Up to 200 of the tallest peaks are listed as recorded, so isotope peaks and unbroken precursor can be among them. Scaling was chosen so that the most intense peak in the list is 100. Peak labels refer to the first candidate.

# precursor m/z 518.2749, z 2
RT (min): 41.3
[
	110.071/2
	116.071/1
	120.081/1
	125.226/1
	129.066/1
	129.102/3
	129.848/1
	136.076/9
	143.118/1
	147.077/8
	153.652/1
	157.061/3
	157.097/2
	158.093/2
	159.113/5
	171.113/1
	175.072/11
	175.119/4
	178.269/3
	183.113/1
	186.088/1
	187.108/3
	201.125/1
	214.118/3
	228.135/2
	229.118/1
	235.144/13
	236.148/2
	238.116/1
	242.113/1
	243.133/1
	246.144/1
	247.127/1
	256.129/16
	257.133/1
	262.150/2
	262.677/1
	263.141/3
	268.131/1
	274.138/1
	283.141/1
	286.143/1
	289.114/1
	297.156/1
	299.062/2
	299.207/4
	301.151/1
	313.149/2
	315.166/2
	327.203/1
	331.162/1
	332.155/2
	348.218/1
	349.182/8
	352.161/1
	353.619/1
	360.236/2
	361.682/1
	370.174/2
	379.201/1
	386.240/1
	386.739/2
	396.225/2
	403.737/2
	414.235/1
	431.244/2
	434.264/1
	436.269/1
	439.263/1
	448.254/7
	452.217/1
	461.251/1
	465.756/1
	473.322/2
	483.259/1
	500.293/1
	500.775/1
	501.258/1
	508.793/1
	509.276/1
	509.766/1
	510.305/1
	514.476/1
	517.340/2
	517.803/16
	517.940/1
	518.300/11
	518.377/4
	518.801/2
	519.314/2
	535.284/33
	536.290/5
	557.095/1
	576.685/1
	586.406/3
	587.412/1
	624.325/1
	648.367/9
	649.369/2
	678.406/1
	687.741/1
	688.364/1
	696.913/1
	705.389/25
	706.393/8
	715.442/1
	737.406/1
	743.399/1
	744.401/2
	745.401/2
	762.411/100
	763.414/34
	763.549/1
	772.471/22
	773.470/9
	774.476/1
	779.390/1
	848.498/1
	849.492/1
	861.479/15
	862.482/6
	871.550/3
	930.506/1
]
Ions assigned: 175.119 is y1, 262.150 is y2, 349.182 is y3, 448.254 is y4, 535.284 is y5, 648.367 is y6, 705.389 is y7, 762.411 is y8, 861.479 is y9, 431.244 is y9^2, 175.072 is b2, 274.138 is b3, 331.162 is b4, 158.093 is y1-17, 332.155 is y3-17, 688.364 is y7-17, 744.401 is y8-18, 930.506 is y10-18, 465.756 is y10-18^2, 157.061 is b2-18, 256.129 is b3-18, 313.149 is b4-18, 370.174 is b5-18, 483.259 is b6-18, 147.077 is a2, 246.144 is a3, 509.766 is p-17^2, 129.102 is internal VG-28, 143.118 is internal GL-28, 157.097 is internal VG, 159.113 is internal SV-28, 171.113 is internal GL, 183.113 is internal LS-18, 187.108 is internal SV, 201.125 is internal LS, 214.118 is internal VGG, 228.135 is internal GGL, 301.151 is internal SVGG, 315.166 is internal GGLS, 327.203 is internal VGGL, 257.133 is b3-18 iso1, 536.290 is y5 iso1, 649.369 is y6 iso1, 706.393 is y7 iso1, 763.414 is y8 iso1, 862.482 is y9 iso1
Candidate: SSVGGLSVSSR
Confidence: 0.99
Chemical formula: C41H74N14O17 | Calculated monoisotopic mass: 1034.5356 Da | Mass error: -0.4 ppm | Share of listed intensity explained: 66% | Backbone bonds with an ion: 9 of 10 | Organism: Homo sapiens | Precursor neutral mass: 1034.535 Da
Likely interfering peptide: YVGEIIGKR, charge 2, m/z 517.80; its peaks: 263.141 is b2, 360.236 is y3, 473.322 is y4, 586.406 is y5, 715.442 is y6, 772.471 is y7

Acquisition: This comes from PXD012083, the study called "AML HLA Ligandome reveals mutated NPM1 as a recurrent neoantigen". Sample organism: Homo sapiens. Recorded for this sample: clinical group: acute myeloid leukemia; extract: HLA-bound peptides (immunoprecipitation). No protease was added before measurement. MS2 fragmentation method: HCD.